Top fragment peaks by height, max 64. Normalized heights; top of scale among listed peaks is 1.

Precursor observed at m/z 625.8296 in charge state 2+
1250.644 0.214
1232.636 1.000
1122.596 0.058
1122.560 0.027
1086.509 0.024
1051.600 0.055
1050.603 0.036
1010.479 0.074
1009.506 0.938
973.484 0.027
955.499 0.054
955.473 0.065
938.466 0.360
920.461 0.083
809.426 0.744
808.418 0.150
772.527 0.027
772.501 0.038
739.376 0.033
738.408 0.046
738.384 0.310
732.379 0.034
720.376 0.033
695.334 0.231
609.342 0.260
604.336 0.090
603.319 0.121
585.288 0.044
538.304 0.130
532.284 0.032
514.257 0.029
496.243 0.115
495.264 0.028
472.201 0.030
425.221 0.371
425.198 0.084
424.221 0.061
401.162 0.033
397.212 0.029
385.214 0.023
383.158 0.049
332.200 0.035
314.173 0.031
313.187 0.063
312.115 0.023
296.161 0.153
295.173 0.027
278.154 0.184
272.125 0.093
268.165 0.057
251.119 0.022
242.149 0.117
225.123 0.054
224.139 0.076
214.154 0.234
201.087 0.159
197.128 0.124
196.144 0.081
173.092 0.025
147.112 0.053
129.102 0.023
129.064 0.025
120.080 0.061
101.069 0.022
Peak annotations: 147.112 -> y(1) | 278.154 -> y(2) | 425.221 -> y(3) | 538.304 -> y(4) | 609.342 -> y(5) | 738.384 -> y(6) | 809.426 -> y(7) | 938.466 -> y(8) | 1009.506 -> y(9) | 1122.596 -> y(10) | 242.149 -> b(2) | 313.187 -> b(3) | 973.484 -> b(9) | 129.102 -> y(1)-H2O | 720.376 -> y(6)-H2O | 920.461 -> y(8)-H2O | 224.139 -> b(2)-H2O | 225.123 -> b(2)-NH3 | 295.173 -> b(3)-H2O | 296.161 -> b(3)-NH3 | 424.221 -> b(4)-H2O | 425.198 -> b(4)-NH3 | 495.264 -> b(5)-H2O | 496.243 -> b(5)-NH3 | 695.334 -> b(7)-H2O | 808.418 -> b(8)-H2O | 955.499 -> b(9)-H2O | 101.069 -> a(1) | 214.154 -> a(2) | 1250.644 -> parent | 173.092 -> AE-CO internal | 201.087 -> AE internal | 272.125 -> AEA internal | 314.173 -> LAE internal | 120.080 -> F immonium
Peptide candidates:
1. QLAEAEALFMK, very high
Theoretical neutral mass: 1249.6377 Da
Explained intensity: 71%
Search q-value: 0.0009
Order taken from the database: none

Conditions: The sample material stems from Pseudomonas syringae. enzyme=trypsin. The mass spectrometer was TripleTOF 5600.